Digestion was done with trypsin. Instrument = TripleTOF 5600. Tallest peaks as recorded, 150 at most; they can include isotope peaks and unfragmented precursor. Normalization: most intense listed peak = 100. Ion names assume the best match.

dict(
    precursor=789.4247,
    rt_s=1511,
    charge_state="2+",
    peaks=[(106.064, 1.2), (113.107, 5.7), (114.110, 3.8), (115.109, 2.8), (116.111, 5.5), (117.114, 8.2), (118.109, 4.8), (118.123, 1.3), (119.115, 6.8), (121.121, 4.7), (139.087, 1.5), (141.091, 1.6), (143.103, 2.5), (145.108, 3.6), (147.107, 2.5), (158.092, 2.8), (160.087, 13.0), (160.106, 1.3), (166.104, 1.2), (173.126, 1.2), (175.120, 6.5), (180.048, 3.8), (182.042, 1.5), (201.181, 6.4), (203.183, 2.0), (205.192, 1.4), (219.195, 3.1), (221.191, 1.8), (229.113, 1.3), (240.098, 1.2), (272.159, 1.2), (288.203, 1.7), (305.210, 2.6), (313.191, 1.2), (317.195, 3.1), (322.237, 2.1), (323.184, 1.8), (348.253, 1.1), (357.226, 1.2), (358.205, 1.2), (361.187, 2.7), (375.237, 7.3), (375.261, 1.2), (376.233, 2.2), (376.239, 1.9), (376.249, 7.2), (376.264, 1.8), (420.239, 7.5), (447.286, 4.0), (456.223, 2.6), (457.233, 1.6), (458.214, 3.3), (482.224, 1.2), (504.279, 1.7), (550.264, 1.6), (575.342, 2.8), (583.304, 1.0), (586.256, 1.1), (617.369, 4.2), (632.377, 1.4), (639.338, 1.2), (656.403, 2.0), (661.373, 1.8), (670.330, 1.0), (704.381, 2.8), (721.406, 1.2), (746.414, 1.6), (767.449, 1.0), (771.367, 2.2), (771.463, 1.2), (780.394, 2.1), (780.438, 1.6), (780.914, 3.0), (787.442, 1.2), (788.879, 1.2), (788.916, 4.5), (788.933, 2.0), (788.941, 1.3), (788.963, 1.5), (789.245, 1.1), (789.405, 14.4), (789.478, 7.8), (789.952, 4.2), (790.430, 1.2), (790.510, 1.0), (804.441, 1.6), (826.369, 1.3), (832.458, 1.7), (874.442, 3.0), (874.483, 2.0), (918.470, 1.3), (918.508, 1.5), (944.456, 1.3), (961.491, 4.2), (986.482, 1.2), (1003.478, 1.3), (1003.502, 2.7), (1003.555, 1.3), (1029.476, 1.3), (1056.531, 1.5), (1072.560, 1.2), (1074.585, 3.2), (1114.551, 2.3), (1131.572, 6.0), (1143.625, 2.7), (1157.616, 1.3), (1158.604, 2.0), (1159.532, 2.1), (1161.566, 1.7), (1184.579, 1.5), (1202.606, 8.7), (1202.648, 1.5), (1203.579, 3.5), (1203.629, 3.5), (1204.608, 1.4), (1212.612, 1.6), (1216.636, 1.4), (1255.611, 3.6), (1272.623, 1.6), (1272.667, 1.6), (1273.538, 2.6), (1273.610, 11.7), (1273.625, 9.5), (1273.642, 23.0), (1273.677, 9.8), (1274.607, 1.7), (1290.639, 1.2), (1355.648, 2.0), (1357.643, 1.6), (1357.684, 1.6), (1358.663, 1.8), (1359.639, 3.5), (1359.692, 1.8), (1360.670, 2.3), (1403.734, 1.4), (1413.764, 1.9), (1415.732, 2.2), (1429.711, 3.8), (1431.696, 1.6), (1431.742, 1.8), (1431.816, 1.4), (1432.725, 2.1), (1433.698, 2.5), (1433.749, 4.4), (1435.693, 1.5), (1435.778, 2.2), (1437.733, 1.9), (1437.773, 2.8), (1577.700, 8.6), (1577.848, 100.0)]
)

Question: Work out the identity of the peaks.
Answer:
ion	m/z
reporter	113.107
reporter	114.110
reporter	115.109
reporter	116.111
reporter	117.114
reporter	118.109
reporter	118.123
reporter	119.115
reporter	121.121
y(1)-17	158.092
y(1)	175.120
y(2)	288.203
a(1)	348.253
y(3)-18	357.226
y(3)-17	358.205
y(3)	375.237
y(3) isotope	376.239
b(1)	376.249
b(2)	447.286
y(4)	504.279
b(3)	575.342
y(5)	617.369
b(4)	704.381
y(6)	746.414
prec-18^2+	780.438
prec-17^2+	780.914
b(5)	832.458
b(6)-17	944.456
b(6)	961.491
y(8)-17	986.482
y(8)	1003.502
b(7)	1074.585
y(9)-17	1114.551
y(9)	1131.572
y(10)-18	1184.579
y(10)	1202.606
b(8)	1203.629
b(9)-18	1272.623
b(9)-17	1273.625
b(9)	1290.639
b(10)	1403.734
prec	1577.848

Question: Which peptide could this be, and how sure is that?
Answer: [+304.2054]-AAQEQELESLR (prob. 99%)

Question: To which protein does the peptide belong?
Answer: Coiled-coil domain-containing protein 22 (Ccdc22, Q9JIG7), residues 328 to 338.

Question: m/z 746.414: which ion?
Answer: Ion: y(6). m/z: 746.414. Corresponds to the last 6 residues (ELESLR), charge 1+.

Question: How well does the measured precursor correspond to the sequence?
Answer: m/z (calc) = 789.4255; error = -1.0 ppm.

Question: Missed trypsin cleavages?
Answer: There are none.